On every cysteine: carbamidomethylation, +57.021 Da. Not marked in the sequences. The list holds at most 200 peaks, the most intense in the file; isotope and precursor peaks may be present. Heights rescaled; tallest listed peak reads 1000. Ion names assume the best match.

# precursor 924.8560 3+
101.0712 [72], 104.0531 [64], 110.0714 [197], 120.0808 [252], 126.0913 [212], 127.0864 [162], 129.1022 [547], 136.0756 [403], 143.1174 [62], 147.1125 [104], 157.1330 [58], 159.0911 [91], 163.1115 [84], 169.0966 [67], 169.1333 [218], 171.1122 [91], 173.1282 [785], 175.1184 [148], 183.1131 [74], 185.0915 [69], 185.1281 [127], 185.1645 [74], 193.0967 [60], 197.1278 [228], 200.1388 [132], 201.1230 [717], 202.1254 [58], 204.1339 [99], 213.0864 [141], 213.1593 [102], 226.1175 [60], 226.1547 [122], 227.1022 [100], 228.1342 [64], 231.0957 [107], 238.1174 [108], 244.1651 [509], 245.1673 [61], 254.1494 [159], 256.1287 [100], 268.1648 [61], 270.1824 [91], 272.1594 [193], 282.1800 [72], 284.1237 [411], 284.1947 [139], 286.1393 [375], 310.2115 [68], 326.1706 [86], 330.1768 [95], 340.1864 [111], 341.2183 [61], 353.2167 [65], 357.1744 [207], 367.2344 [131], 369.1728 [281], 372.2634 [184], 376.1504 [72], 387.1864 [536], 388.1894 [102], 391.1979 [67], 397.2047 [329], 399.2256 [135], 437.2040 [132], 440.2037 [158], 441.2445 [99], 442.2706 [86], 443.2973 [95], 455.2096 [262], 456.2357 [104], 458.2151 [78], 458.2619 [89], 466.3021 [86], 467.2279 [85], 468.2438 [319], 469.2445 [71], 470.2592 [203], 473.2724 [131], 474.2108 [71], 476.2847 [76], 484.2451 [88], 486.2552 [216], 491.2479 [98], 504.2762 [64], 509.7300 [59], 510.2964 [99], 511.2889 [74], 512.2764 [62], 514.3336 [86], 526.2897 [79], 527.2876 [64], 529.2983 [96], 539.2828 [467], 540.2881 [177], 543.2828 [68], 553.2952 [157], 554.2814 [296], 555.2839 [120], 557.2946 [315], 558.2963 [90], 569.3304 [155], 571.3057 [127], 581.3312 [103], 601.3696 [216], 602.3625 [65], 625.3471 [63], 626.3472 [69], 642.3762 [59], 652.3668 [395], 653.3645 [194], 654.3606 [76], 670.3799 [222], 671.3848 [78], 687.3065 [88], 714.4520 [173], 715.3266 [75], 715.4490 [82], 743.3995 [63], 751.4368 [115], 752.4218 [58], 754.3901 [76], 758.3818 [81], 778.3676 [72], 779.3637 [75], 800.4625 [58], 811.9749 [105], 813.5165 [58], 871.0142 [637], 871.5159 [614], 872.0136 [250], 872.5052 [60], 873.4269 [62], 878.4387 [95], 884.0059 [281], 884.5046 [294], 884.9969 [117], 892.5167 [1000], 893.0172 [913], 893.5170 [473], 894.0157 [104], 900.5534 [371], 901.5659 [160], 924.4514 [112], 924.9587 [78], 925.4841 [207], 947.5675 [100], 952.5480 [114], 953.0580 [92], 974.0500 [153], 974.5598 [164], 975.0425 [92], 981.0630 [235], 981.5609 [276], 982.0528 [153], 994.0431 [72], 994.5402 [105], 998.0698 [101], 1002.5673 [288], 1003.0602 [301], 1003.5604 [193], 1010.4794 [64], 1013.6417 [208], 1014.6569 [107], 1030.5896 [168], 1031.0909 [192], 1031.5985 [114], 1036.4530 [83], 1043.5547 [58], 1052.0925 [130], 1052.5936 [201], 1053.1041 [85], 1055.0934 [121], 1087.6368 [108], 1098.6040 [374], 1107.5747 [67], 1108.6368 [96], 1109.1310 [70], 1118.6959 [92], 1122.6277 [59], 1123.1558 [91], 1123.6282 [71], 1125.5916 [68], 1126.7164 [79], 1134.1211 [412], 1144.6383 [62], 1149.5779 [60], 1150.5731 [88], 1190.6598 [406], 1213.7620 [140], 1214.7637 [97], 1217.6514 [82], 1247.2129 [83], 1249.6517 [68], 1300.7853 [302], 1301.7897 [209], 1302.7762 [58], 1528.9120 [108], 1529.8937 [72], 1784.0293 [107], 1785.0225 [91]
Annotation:
mz,ion
147.11,y1 +K
244.17,y2 +P
372.26,y3 +K
443.30,y4 +A
514.33,y5 +A
601.37,y6 +S
714.45,y7 +L
813.52,y8 +V
900.55,y9 +S
1013.64,y10 +I
1126.72,y11 +L
1213.76,y12 +S
1300.79,y13 +S
1528.91,y15 +GK(+43.01)
800.46,y16++ +A
1784.03,y18 +PS
892.52,y18++
974.05,y19++ +Y
1002.57,y20++ +G
1052.09,y21++ +V
1108.64,y22++ +L
201.12,b2 +TV
272.16,b3 +A
387.19,b4 +D
486.26,b5 +V
557.29,b6 +A
670.38,b7 +L
129.10,y1-H2O
226.15,y2-H2O
442.27,y9-NH3++
642.38,y13-NH3++
884.01,y18-NH3++
994.04,y20-NH3++
183.11,b2-H2O
254.15,b3-H2O
369.17,b4-H2O
468.24,b5-H2O
539.28,b6-H2O
652.37,b7-H2O
751.44,b8-H2O
173.13,a2
458.26,a5
529.30,a6
143.12,internal VA-CO
157.13,internal AL-CO
171.11,internal VA
185.09,internal PS
185.13,internal AL
185.16,internal LV-CO
200.14,internal AK
213.16,internal LV
238.12,internal PSA-H2O
256.13,internal PSA
270.18,internal LVG
284.19,internal VAL
286.14,internal VAD
341.22,internal ALVG
357.17,internal ADVA
399.23,internal DVAL
136.08,imm(Y)
202.13,b2 13C
245.17,y2 13C
388.19,b4 13C
469.24,b5-H2O 13C
540.29,b6-H2O 13C
558.30,b6 13C
653.36,b7-H2O 13C
671.38,b7 13C
715.45,y7 13C
884.50,y18-NH3++ 13C
893.02,y18++ 13C
893.52,y18++ 13C2
894.02,y18++ 13C3
974.56,y19++ 13C
994.54,y20-NH3++ 13C
1003.06,y20++ 13C
1003.56,y20++ 13C2
1052.59,y21++ 13C
1053.10,y21++ 13C2
1109.13,y22++ 13C
1214.76,y12 13C
1301.79,y13 13C
1785.02,y18 13C
Rank 1: TVADVALVGYPSAGK(+43.01)SSLISVLSAAKPK
Certainty: strong
Mods: carbamylation on K15 | Formula: C124H210N32O39 | Mass error: +1.0 ppm | Share of listed intensity explained: 53% | Bond coverage: 24 of 27 | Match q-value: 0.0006 | Taxon: Streptomyces coelicolor | Precursor neutral mass: 2771.546 Da | Residues whose order the peaks leave open: T1-V2, P11-S12, G14-K15

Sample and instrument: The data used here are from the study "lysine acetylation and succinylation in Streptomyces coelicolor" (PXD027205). The specimen is from Streptomyces coelicolor. Enzyme used for proteolysis: trypsin. Fragmentation: HCD; instrument: Q Exactive HF-X.